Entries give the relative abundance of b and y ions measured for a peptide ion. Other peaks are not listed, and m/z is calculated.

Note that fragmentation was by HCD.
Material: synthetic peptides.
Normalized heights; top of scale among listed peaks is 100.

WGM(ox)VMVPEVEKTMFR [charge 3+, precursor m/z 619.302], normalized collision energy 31
[175.119 21] "y1"
[244.108 11] "b2"
[341.689 4] "y5++"
[391.143 14] "b3"
[453.228 4] "y3"
[455.744 3] "y7++"
[520.266 5] "y8++"
[554.276 24] "y4"
[568.792 100] "y9++"
[618.326 29] "y10++"
[682.370 19] "y5"
[683.846 6] "y11++"
[702.339 4] "b12++"
[733.381 17] "y12++"
[806.898 15] "y13++"
[811.413 23] "y6"
[835.409 23] "y14++"
[910.482 9] "y7"
[1136.577 63] "y9"
[1235.645 10] "y10"

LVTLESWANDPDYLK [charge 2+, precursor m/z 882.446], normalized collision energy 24
[147.113 15] "y1"
[213.160 37] "b2"
[260.197 15] "y2"
[314.207 44] "b3"
[423.260 9] "y3"
[427.292 14] "b4"
[538.287 1] "y4"
[556.334 25] "b5"
[561.267 1] "y9++"
[604.783 2] "y10++"
[635.340 74] "y5"
[643.366 13] "b6"
[669.304 7] "y11++"
[725.846 6] "y12++"
[750.367 22] "y6"
[776.370 30] "y13++"
[825.904 2] "y14++"
[829.445 9] "b7"
[864.410 54] "y7"
[900.483 8] "b8"
[935.447 93] "y8"
[1014.525 3] "b9"
[1121.526 55] "y9"
[1129.552 10] "b10"
[1208.558 100] "y10"
[1337.601 62] "y11"
[1341.632 2] "b12"
[1450.685 19] "y12"
[1504.695 3] "b13"
[1551.733 31] "y13"
[1617.780 3] "b14"

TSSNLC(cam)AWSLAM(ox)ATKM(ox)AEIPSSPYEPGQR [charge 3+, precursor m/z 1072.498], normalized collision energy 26
[175.119 4] "y1"
[189.087 3] "b2"
[390.162 7] "b4"
[423.709 2] "y7++"
[457.252 23] "y4"
[467.225 4] "y8++"
[503.246 12] "b5"
[559.267 27] "y10++"
[586.294 3] "y5"
[615.809 6] "y11++"
[663.277 3] "b6"
[734.314 5] "b7"
[749.358 2] "y6"
[846.410 20] "y7"
[853.414 2] "y15++"
[893.402 3] "b16++"
[920.393 6] "b8"
[933.442 6] "y8"
[939.457 3] "y17++"
[993.442 10] "b18++"
[1007.425 2] "b9"
[1012.974 7] "y18++"
[1020.474 7] "y9"
[1048.493 4] "y19++"
[1049.984 4] "b19++"
[1105.035 2] "y20++"
[1117.527 100] "y10"
[1120.509 5] "b10"
[1148.551 4] "y21++"
[1230.611 8] "y11"
[1241.591 5] "y22++"
[1277.109 4] "y23++"
[1357.125 4] "y24++"
[1359.654 3] "y12"
[1430.691 2] "y13"

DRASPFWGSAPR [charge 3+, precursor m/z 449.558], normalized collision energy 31
[136.589 1] "y2++"
[172.108 1] "y3++"
[175.119 5] "y1"
[215.606 1] "b4++"
[215.624 1] "y4++"
[244.135 1] "y5++"
[264.132 7] "b5++"
[272.135 1] "b2"
[272.172 9] "y2"
[337.174 2] "y6++"
[337.666 1] "b6++"
[343.172 1] "b3"
[343.209 7] "y3"
[430.706 3] "b7++"
[459.217 1] "b8++"
[487.262 100] "y5"
[527.257 1] "b5"
[616.320 1] "y11++"
[673.342 35] "y6"
[674.326 77] "b6"
[820.410 2] "y7"
[860.405 1] "b7"
[917.426 1] "b8"

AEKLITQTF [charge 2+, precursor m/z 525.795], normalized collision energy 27
[166.086 100] "y1"
[201.087 23] "b2"
[267.134 99] "y2"
[328.703 3] "b6++"
[329.182 11] "b3"
[392.732 12] "b7++"
[395.193 9] "y3"
[442.266 52] "b4"
[443.256 32] "b8++"
[496.240 23] "y4"
[555.350 78] "b5"
[609.324 4] "y5"
[656.398 24] "b6"
[722.408 4] "y6"
[784.456 46] "b7"
[850.503 30] "y7"
[885.504 32] "b8"
[979.546 3] "y8"

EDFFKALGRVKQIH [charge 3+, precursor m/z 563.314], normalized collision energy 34
[156.077 100] "y1"
[245.077 28] "b2"
[269.161 12] "y2"
[392.145 10] "b3"
[397.219 2] "y3"
[419.256 5] "y7++"
[475.798 9] "y8++"
[511.317 36] "y9++"
[525.314 2] "y4"
[532.780 1] "b9++"
[539.214 1] "b4"
[575.364 41] "y10++"
[624.383 2] "y5"
[646.362 5] "b11++"
[648.899 25] "y11++"
[710.391 6] "b12++"
[722.433 9] "y12++"
[738.346 1] "b6"
[766.933 5] "b13++"
[779.946 4] "y13++"
[837.505 5] "y7"
[950.589 4] "y8"
[1021.627 7] "y9"
[1291.716 1] "b11"

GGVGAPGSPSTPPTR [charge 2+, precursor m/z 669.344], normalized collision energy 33
[115.050 1] "b2"
[175.119 1] "y1"
[214.119 3] "b3"
[271.140 8] "b4"
[276.167 1] "y2"
[342.177 14] "b5"
[373.219 1] "y3"
[378.206 5] "y7++"
[421.722 3] "y8++"
[439.230 1] "b6"
[470.272 21] "y4"
[496.251 1] "b7"
[498.759 40] "y10++"
[534.278 3] "y11++"
[562.788 1] "y12++"
[571.320 3] "y5"
[583.283 3] "b8"
[612.323 1] "y13++"
[658.352 3] "y6"
[755.405 31] "y7"
[842.437 6] "y8"
[868.416 1] "b11"
[899.458 11] "y9"
[996.511 100] "y10"
[1067.548 3] "y11"
[1124.569 6] "y12"

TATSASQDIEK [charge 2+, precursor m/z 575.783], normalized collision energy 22
[147.113 9] "y1"
[173.092 55] "b2"
[274.140 22] "b3"
[276.155 8] "y2"
[361.172 6] "b4"
[432.209 12] "b5"
[489.741 100] "y9++"
[632.325 8] "y5"
[719.357 47] "y6"
[790.394 33] "y7"
[877.426 45] "y8"
[978.474 71] "y9"

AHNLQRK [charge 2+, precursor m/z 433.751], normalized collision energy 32
[147.113 31] "y1"
[209.103 76] "b2"
[323.146 18] "b3"
[398.233 44] "y6++"
[544.357 18] "y4"
[658.399 100] "y5"

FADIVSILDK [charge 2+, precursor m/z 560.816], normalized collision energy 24
[147.113 2] "y1"
[219.113 51] "b2"
[262.140 5] "y2"
[334.140 40] "b3"
[375.224 6] "y3"
[394.250 1] "y7++"
[447.224 15] "b4"
[451.763 1] "y8++"
[487.282 1] "y9++"
[488.308 4] "y4"
[546.292 7] "b5"
[575.340 34] "y5"
[633.324 1] "b6"
[674.408 60] "y6"
[746.408 1] "b7"
[787.492 20] "y7"
[859.492 1] "b8"
[902.519 100] "y8"
[973.556 22] "y9"